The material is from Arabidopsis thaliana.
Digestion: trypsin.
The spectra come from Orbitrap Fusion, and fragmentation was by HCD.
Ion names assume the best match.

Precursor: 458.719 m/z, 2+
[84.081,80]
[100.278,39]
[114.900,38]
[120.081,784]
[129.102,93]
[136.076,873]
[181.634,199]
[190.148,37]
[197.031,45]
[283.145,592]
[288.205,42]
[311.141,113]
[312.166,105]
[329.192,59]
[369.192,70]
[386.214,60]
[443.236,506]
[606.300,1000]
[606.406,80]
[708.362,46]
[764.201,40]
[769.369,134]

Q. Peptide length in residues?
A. Peptide length = 8 residues.

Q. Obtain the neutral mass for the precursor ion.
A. M = (m/z − 1.00728) × 2 = 915.423 Da.

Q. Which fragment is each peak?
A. y3 +PGR at 329.192 | y4 +G at 386.214 | y5 +G at 443.236 | y6 +Y at 606.300 | y7 +Y at 769.369 | b2 +FY at 311.141 | y3-NH3 at 312.166 | y4-NH3 at 369.192 | a2 at 283.145 | F immonium at 120.081 | Y immonium at 136.076

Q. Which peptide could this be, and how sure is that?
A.
1. FYYGGPGR 99%

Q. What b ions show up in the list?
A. b2.

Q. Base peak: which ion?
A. Ion y6 is the peak at m/z 606.300: the last 6 residues (YGGPGR), charge 1+.

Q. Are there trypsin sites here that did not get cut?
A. None.